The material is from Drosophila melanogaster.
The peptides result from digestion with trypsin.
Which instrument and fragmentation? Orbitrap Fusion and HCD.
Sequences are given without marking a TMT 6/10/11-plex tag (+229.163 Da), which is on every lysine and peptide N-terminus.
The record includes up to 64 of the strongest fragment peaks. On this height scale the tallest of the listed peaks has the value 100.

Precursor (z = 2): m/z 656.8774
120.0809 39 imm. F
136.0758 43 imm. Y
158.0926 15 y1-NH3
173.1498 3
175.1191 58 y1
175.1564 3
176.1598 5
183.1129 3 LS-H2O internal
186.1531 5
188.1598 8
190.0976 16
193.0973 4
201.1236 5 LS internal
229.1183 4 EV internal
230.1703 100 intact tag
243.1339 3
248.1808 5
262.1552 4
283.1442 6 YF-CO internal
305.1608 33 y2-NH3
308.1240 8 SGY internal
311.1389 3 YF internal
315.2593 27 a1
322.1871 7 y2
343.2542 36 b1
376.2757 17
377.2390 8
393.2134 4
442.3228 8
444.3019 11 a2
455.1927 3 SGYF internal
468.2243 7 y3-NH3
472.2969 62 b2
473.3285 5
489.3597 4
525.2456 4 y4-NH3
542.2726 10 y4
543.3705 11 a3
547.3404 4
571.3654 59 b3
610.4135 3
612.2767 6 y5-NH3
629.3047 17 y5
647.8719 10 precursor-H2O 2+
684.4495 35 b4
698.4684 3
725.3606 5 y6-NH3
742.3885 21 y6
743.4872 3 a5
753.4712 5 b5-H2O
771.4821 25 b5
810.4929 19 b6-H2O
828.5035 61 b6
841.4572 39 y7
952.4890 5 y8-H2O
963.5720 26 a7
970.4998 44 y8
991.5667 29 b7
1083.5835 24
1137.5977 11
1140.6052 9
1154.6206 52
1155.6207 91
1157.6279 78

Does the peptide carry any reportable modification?
Modifications to report: none.

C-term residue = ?
Arginine, R.

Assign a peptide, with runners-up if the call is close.
- LEVLSGYFR (confidence 0.99)